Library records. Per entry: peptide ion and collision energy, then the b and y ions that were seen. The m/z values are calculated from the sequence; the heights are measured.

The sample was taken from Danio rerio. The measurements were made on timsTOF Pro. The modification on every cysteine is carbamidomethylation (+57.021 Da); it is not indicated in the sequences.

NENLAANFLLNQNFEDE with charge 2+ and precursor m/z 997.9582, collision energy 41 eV
244.093 [190] b(2)
263.087 [250] y(2)
358.136 [360] b(3)
392.130 [320] y(3)
471.220 [1000] b(4)
539.198 [420] y(4)
542.257 [100] b(5)
613.294 [240] b(6)
653.241 [400] y(5)
727.337 [270] b(7)
781.300 [90] y(6)
874.405 [510] b(8)
895.343 [370] y(7)
987.489 [410] b(9)
1008.427 [220] y(8)
1100.573 [110] b(10)
1121.511 [500] y(9)

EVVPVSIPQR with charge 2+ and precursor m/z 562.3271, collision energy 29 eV
229.118 [189] b(2)
303.178 [89] y(2)
328.187 [174] b(3)
400.230 [402] y(3)
513.314 [428] y(4)
524.308 [143] b(5)
600.346 [355] y(5)
699.415 [232] y(6)
796.468 [1000] y(7)
895.536 [89] y(8)

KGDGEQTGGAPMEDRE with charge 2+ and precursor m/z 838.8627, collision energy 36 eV
304.162 [354] y(2)
358.172 [662] b(4)
487.215 [1000] b(5)
776.324 [631] y(6)
830.364 [692] b(9)
847.361 [185] y(7)
901.401 [662] b(10)
961.404 [308] y(9)
1548.623 [461] y(15)

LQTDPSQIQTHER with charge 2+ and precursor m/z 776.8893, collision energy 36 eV
242.150 [242] b(2)
304.162 [251] y(2)
343.198 [396] b(3)
441.220 [242] y(3)
458.225 [561] b(4)
542.268 [275] y(4)
555.277 [121] b(5)
642.309 [106] b(6)
670.327 [1000] y(5)
770.368 [116] b(7)
783.411 [329] y(6)
883.452 [169] b(8)
911.469 [242] y(7)
998.501 [58] y(8)
1011.511 [97] b(9)
1095.554 [729] y(9)
1210.581 [63] y(10)
1249.617 [116] b(11)
1311.629 [48] y(11)

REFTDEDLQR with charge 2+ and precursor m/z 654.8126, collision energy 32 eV
286.151 [557] b(2)
303.178 [734] y(2)
416.262 [1000] y(3)
433.219 [139] b(3)
531.289 [583] y(4)
534.267 [595] b(4)
649.294 [975] b(5)
660.331 [380] y(5)
775.358 [494] y(6)
778.337 [506] b(6)
893.364 [544] b(7)
1023.474 [228] y(8)
1134.506 [114] b(9)